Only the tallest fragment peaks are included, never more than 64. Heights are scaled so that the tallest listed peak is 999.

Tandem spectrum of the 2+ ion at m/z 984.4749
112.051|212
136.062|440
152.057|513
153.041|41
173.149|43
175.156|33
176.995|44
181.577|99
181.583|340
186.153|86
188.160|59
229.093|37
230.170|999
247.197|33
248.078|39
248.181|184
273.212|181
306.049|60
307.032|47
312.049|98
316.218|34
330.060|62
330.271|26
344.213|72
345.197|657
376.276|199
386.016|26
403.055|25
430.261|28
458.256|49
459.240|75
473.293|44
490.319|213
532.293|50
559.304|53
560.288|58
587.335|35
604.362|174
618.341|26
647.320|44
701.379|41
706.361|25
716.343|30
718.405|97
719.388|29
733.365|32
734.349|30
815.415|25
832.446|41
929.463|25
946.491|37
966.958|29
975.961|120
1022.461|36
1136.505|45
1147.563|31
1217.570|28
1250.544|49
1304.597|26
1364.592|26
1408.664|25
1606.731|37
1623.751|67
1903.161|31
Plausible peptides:
  [+229.1629]-N[+0.9840]NTSSSSNNNNNNK[+229.1629]: confident
Modifications: a TMT 6/10/11-plex tag on the N-terminus, deamidation on N1 and a TMT 6/10/11-plex tag on K14
Monoisotopic mass: 1966.9346 Da
Precursor error: +0.3 ppm
Bond coverage: 12 of 13
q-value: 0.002
Order not shown by the fragments: S7-N8
Fragment assignments: {"230.170": "intact tag", "345.197": "b1+", "376.276": "y1+", "459.240": "b2+", "473.293": "y2-NH3+", "490.319": "y2+", "532.293": "a3+", "560.288": "b3+", "587.335": "y3-NH3+", "604.362": "y3+", "647.320": "b4+", "701.379": "y4-NH3+", "706.361": "a5+", "716.343": "b5-H2O+", "718.405": "y4+", "734.349": "b5+", "815.415": "y5-NH3+", "832.446": "y5+", "929.463": "y6-NH3+", "946.491": "y6+", "975.961": "parent-NH3++", "1022.461": "b8+", "1136.505": "b9+", "1147.563": "y8+", "1217.570": "y9-NH3+", "1250.544": "b10+", "1304.597": "y10-NH3+", "1364.592": "b11+", "1408.664": "y11+", "1606.731": "y13-NH3+", "1623.751": "y13+"}

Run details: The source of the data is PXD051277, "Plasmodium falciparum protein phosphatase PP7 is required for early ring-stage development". Sample source (organism): Plasmodium falciparum 3D7. Sample details: strain: 3D7 DiCre PP7-HA:loxP; material: schizonts (saponin-lysed parasite pellet); medium: RPMI 1640 with Albumax II in human erythrocytes; extract: SMOAC phosphopeptide enrichment, basic reversed-phase fractionation; tmt channels: vehicle (DMSO) vs rapamycin-induced PP7 disruption, 5 each; fraction: fraction 4. The protease here was trypsin. The fragmentation method was HCD, and the measurements were made on Orbitrap Eclipse.